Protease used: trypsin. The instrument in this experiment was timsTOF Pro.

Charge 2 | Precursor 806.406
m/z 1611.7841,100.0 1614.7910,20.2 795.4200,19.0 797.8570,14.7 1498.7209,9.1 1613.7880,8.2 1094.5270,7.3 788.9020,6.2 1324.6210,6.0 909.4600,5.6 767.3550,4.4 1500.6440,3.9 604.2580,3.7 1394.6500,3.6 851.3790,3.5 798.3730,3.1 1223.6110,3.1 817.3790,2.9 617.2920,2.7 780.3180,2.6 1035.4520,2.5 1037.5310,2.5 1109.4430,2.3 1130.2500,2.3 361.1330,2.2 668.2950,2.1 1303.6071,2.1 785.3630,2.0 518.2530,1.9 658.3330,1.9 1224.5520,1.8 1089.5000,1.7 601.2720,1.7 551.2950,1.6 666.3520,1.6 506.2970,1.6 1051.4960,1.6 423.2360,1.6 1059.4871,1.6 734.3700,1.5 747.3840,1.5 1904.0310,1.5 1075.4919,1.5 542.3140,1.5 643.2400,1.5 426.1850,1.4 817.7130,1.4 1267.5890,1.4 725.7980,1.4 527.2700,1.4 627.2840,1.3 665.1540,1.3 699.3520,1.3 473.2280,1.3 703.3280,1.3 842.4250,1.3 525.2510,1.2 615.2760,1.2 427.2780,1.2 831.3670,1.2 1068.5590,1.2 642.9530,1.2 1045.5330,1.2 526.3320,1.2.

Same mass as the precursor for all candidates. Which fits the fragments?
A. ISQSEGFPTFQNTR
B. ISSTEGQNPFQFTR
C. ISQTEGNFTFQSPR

B. Matched b and y ions per candidate: 2 for A, 11 for B and 1 for C.

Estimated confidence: 90%
Peak annotations:
mz,ion
423.2360,y3
518.2530,b5
551.2950,y4
703.3280,b7
795.4200,y6
817.3790,b8
909.4600,y7
1037.5310,y8
1094.5270,y9
1324.6210,y11
1394.6500,y12-NH3
1498.7209,y13
1611.7841,parent